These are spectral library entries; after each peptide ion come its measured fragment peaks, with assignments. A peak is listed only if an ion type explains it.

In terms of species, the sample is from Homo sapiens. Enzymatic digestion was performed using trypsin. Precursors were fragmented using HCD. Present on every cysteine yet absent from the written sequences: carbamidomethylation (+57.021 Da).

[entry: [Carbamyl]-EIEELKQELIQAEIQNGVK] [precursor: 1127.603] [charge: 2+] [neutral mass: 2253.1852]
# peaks
(102.056 21) = E immonium
(129.103 80) = y1-H2O+
(130.087 19) = y1-NH3+
(147.113 37) = y1+
(173.056 42) = b1+
(215.139 19) = internal IE-CO
(225.124 20) = internal IE-H2O
(242.151 72) = internal IQ
(242.187 20) = internal LK
(243.134 43) = internal IE
(259.093 70) = internal EE
(286.140 54) = b2+
(303.203 27) = y3+
(371.193 17) = internal QEL
(372.177 83) = internal IEE
(415.183 84) = b3+
(417.247 49) = y4+
(499.287 20) = internal ELKQ
(544.226 100) = b4+
(545.304 42) = y5+
(657.310 18) = b5+
(658.387 44) = y6+
(787.432 30) = y7+
(799.454 29) = y14++
(799.949 33) = y14++ isotope
(855.991 22) = y15++
(858.469 58) = y8+
(969.499 26) = y9-NH3+
(986.529 76) = y9+
(1099.613 74) = y10+
(1119.088 89) = precursor-NH3++
(1155.587 18) = b9+
(1212.702 45) = y11+
(1341.738 48) = y12+
(1452.775 24) = y13-NH3+
(1469.801 60) = y13+
(1597.895 36) = y14+
$$$$
Estimated confidence: firm

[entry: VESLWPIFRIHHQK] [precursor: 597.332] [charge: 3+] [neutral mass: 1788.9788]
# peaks
(102.054 16) = E immonium
(110.071 15) = H immonium
(120.080 50) = F immonium
(129.101 16) = y1-H2O+
(130.086 12) = y1-NH3+
(147.112 14) = y1+
(159.091 72) = W immonium
(201.123 73) = a2+
(229.118 61) = b2+
(257.161 9) = y2-H2O+
(258.144 15) = y2-NH3+
(275.172 9) = y2+
(298.139 10) = b3-H2O+
(316.151 17) = b3+
(330.167 9) = internal ESL
(412.233 18) = y3+
(516.247 9) = internal ESLW
(588.342 100) = y9++
(672.865 18) = y10-NH3++
(681.383 70) = y10++
(781.439 94) = y12++
(801.453 17) = y6-NH3+
(845.962 51) = y13++
(1175.677 56) = y9+
$$$$
Estimated confidence: firm